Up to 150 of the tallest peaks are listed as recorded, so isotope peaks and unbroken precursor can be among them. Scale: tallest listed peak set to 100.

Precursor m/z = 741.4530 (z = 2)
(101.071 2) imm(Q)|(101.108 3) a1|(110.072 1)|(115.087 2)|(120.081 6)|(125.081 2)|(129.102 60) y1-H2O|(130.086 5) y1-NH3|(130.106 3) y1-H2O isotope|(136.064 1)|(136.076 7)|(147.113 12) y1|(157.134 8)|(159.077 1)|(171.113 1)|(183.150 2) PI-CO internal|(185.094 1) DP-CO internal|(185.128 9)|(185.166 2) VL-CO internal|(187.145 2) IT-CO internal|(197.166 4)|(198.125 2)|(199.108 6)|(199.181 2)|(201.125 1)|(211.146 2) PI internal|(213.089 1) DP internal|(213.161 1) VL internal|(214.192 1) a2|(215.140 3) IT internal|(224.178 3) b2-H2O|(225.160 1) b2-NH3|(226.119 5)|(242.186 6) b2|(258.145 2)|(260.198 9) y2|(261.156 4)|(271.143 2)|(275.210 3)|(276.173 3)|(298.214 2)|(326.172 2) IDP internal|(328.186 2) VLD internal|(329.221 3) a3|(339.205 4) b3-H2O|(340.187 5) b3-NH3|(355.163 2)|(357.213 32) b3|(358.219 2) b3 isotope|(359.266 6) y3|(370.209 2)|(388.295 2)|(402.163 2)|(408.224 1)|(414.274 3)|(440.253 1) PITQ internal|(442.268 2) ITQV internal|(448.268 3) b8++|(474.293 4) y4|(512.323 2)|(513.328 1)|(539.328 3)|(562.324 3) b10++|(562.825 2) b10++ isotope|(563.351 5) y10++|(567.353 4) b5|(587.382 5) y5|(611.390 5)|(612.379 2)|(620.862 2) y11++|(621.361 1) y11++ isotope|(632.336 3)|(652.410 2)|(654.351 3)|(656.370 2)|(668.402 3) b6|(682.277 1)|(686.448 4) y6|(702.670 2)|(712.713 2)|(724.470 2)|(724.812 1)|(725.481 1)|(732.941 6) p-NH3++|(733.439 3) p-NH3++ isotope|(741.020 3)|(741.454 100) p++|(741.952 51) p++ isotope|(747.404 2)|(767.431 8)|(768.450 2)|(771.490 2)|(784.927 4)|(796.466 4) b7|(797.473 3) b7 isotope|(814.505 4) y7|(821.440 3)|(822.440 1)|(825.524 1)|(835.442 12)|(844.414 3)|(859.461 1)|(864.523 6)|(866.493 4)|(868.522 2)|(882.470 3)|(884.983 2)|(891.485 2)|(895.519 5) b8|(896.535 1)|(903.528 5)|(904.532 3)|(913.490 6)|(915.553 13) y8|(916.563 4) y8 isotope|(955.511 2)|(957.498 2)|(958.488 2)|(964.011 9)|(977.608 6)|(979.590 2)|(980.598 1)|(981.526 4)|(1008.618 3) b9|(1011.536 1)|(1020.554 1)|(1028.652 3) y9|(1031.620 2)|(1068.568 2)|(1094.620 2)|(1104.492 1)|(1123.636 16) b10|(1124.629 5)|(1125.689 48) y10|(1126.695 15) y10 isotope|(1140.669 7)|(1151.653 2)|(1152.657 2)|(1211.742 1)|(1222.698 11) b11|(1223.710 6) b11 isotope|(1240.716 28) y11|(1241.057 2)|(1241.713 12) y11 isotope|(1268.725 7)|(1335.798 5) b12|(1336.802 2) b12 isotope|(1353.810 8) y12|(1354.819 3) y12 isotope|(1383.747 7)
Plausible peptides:
1. KIDPITQVLDVIK | secure, 99%
Monoisotopic mass: 1480.8865 Da; Precursor error: +3.3 ppm; Bonds covered: 12 of 12; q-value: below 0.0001; Source protein: Pyruvate dehydrogenase E1 component subunit alpha (pdhA, F0REB7); Location: 264-276; Species: Cellulophaga lytica; Neutral mass: 1480.891 Da; Residues the ladder does not order: none
Probably mixed in: LKNGVVITPQETSFDDAIKPIATLFKN [z=4] - 261.156 -> y2; 408.224 -> y3; 512.323 -> b5; 611.390 -> b6; 724.470 -> b7; 825.524 -> b8; 903.528 -> y8

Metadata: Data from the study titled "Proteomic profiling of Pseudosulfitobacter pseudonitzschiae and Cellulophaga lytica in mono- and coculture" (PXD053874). Species listed for the study: Cellulophaga lytica and Pseudosulfitobacter pseudonitzschiae. Proteolysis was carried out with trypsin. The measurements used Orbitrap Exploris 480 as the mass spectrometer and HCD for fragmentation.